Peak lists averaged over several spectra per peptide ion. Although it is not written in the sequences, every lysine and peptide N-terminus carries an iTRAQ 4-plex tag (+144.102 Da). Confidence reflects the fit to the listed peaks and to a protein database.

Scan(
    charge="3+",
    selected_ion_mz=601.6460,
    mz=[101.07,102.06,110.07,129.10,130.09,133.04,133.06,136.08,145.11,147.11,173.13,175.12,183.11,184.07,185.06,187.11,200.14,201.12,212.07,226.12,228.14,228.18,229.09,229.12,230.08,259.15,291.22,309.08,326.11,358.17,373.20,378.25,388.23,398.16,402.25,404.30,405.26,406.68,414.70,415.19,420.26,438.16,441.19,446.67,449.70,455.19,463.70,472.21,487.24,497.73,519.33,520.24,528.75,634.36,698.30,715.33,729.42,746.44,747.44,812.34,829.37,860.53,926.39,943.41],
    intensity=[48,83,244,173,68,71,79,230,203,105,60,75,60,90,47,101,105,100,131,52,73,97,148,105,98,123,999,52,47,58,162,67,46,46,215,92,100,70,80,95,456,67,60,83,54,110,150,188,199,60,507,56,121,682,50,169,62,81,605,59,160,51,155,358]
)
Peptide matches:
1. NNNNNNNIIDVEK - high, 99%
Modified residues: only the fixed ones; Chemical formula: C68[13C]6H123N23[15N]2O27; Calculated monoisotopic mass: 1801.9162 Da; Explained intensity: 61%
Peak annotations:
  102.06 imm(E)
  145.11 whole tag
  200.14 int. NI-CO
  201.12 int. ID-CO
  228.14 int. NI
  229.09 int. NN
  229.12 int. ID
  259.15 b1
  291.22 y1
  373.20 b2
  402.25 y2-H2O
  420.26 y2
  487.24 b3
  519.33 y3
  634.36 y4
  698.30 b5-NH3
  715.33 b5
  747.44 y5
  812.34 b6-NH3
  829.37 b6
  860.53 y6
  926.39 b7-NH3
  943.41 b7

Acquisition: Biological source: Plasmodium falciparum. Peptides were fragmented with HCD.